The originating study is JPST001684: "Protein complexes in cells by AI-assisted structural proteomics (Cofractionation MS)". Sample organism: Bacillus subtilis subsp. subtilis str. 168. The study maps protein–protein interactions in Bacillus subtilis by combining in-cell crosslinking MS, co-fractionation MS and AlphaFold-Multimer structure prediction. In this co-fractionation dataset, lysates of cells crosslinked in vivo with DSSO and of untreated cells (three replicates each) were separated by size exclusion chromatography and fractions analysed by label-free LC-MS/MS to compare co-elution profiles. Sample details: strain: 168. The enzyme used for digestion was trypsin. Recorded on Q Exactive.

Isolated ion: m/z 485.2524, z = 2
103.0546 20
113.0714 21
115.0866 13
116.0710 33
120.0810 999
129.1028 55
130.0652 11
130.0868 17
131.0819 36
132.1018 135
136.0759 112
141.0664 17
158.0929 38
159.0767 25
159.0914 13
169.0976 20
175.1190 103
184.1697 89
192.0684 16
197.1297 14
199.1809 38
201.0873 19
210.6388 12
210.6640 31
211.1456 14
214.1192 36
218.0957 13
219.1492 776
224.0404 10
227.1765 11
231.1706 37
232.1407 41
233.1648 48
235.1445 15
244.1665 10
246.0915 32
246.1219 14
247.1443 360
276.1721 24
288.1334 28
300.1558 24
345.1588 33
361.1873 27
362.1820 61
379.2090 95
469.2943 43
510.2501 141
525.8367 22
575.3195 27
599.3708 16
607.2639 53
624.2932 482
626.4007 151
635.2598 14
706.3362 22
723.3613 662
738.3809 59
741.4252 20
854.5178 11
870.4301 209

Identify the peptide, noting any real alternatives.
1. VFVNMFGR: 99%

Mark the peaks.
[(120.0810, "Imm-F"), (158.0929, "y1-NH3"), (175.1190, "y1"), (214.1192, "int(VN)"), (218.0957, "int(NM-CO)"), (219.1492, "a2"), (232.1407, "y2"), (246.0915, "int(NM)"), (247.1443, "b2"), (345.1588, "int(VNM)"), (361.1873, "int(FVN)"), (362.1820, "y6++"), (379.2090, "y3"), (510.2501, "y4"), (607.2639, "y5-NH3"), (624.2932, "y5"), (706.3362, "y6-NH3"), (723.3613, "y6"), (870.4301, "y7")]

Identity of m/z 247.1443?
m/z 247.1443 = b2; the first 2 residues (VF), charge 1+.